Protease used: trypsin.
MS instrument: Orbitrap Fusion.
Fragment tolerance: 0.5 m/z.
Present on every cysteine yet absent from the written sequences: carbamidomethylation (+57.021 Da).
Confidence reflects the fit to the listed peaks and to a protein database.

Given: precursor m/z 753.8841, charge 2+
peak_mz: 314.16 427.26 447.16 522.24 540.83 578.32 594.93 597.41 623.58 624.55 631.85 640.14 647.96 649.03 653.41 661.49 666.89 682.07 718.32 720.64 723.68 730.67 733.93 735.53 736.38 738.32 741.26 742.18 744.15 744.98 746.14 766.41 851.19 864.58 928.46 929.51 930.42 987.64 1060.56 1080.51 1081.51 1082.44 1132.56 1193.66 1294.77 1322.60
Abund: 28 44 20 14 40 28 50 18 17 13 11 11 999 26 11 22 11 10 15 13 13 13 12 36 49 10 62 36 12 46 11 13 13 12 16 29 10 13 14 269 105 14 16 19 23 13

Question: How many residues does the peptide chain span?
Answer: Number of residues: 13.

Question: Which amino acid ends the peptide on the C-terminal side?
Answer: Arginine, symbol R.

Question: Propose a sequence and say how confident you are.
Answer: ALELPEIYMSANR
Confidence: 0.99
Could also be: none

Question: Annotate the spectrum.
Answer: 1080.51 (y9) | 1081.51 (y9 isotope) | 741.26 (y6) | 744.98 (prec-H2O++) | 427.26 (b4) | 540.83 (y9++) | 742.18 (y6 isotope) | 929.51 (b8) | 314.16 (b3) | 578.32 (y5) | 447.16 (y4) | 1060.56 (b9) | 766.41 (b7) | 930.42 (b8 isotope)

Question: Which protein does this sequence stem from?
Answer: Uncharacterized protein (KP509_02G069000, A0A8T2V6X2), residues 333 to 345; number of other genes with the same peptide: 1.